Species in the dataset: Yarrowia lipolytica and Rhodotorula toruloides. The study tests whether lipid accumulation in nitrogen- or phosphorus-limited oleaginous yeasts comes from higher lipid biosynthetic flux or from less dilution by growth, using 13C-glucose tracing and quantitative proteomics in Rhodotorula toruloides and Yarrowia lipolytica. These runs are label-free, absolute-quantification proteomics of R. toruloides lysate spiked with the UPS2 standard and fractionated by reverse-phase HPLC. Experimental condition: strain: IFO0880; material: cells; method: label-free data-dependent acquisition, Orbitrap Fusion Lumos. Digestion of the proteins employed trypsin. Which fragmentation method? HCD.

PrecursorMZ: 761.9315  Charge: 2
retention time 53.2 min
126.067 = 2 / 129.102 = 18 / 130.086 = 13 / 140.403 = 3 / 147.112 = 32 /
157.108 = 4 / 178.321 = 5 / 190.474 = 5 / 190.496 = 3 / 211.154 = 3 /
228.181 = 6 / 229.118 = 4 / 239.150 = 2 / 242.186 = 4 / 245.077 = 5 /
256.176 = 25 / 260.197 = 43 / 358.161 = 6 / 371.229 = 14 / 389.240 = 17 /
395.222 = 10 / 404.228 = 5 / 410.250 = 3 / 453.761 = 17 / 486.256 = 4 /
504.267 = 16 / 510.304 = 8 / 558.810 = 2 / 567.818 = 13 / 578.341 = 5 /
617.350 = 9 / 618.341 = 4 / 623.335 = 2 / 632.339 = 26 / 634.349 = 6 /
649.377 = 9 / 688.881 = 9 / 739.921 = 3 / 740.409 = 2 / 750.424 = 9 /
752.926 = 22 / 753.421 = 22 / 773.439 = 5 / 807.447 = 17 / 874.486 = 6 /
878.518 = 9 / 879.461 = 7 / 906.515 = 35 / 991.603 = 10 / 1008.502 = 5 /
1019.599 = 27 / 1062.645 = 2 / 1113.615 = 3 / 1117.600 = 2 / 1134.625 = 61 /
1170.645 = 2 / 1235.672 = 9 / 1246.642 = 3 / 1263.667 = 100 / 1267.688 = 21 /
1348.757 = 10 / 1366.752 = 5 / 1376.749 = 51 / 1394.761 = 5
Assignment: RVPGPAATGVIDELK
ID confidence: 0.99
Could also be: none
Theoretical neutral mass: 1521.8515 Da | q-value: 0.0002 | Neutral mass: 1521.848 Da
Peak annotations: b13 (1263.667), b12 (1134.625), b14 (1376.749), y2 (260.197), b10 (906.515), y1 (147.112), b11 (1019.599), b13²⁺ (632.339), b2 (256.176), precursor-NH3²⁺ (753.421), precursor-H2O²⁺ (752.926), y13 (1267.688), y1-H2O (129.102), b10²⁺ (453.761), y3 (389.240), b9 (807.447), y4 (504.267), y3-H2O (371.229), y1-NH3 (130.086), b12²⁺ (567.818), y14-H2O (1348.757), b9-H2O²⁺ (395.222), a11 (991.603), b7 (649.377), y5 (617.350), a10 (878.518), b8 (750.424), b14²⁺ (688.881), a13 (1235.672), b11²⁺ (510.304), y13²⁺ (634.349), a2 (228.181), internal IDE (358.161), y8 (874.486), b6 (578.341), b9²⁺ (404.228), internal DE (245.077), y14 (1366.752), y7 (773.439), y2-H2O (242.186), internal ID (229.118), y4-H2O (486.256), b4 (410.250), b13-NH3 (1246.642), y11 (1113.615), b12-NH3 (1117.600), b13-H2O²⁺ (623.335), b2-NH3 (239.150), y12 (1170.645), b12-H2O²⁺ (558.810)